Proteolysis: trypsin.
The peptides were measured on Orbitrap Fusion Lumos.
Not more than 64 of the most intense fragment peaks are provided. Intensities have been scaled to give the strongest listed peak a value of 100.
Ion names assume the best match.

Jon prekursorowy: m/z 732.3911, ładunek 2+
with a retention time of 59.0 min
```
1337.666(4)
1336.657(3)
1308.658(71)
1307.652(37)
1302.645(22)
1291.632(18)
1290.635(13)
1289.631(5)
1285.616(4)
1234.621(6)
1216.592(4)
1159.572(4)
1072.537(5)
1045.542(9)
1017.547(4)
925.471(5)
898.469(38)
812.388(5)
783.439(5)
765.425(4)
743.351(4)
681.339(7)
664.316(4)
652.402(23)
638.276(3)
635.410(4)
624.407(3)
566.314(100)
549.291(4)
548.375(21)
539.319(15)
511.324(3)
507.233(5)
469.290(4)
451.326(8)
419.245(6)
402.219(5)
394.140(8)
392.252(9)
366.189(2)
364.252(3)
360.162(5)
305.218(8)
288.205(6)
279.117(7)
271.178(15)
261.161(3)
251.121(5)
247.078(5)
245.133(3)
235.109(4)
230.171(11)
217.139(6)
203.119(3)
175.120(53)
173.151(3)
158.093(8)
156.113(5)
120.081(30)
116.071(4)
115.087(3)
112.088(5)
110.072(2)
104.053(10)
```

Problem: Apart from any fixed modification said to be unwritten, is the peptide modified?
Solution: Yes. To be listed: a TMTpro tag on the N-terminus.

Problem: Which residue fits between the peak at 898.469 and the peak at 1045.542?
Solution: The spacing of 147.073 matches phenylalanine (F), whose residue mass is 147.068.

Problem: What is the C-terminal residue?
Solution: Arginine, i.e. R.

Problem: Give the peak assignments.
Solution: imm M (104.05), imm R-NH3 (112.09), imm F (120.08), y1-NH3+ (158.09), y1+ (175.12), int(LM-CO) (217.14), int(LM) (245.13), int(MD) (247.08), int(FM-CO) (251.12), int(FL) (261.16), y2-NH3+ (271.18), int(FM) (279.12), y2+ (288.21), tag ion (305.22), int(LMD) (360.16), a1+ (364.25), b1+ (392.25), y3-NH3+ (402.22), y3+ (419.25), int(FLMD) (507.23), a2+ (511.32), b2+ (539.32), y4-NH3+ (549.29), y4+ (566.31), a3+ (624.41), b3+ (652.40), y5-NH3+ (664.32), y5+ (681.34), b4-H2O+ (765.43), b4+ (783.44), y6+ (812.39), b5+ (898.47), y7+ (925.47), a6+ (1017.55), b6+ (1045.54), y8+ (1072.54)

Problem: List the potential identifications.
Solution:
* (tmtpro)-SFLMDFMLR - 99%

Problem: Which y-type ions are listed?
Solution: y1, y2, y3, y4, y5, y6, y7 and y8.

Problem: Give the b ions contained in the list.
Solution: b1, b2, b3, b4, b5 and b6.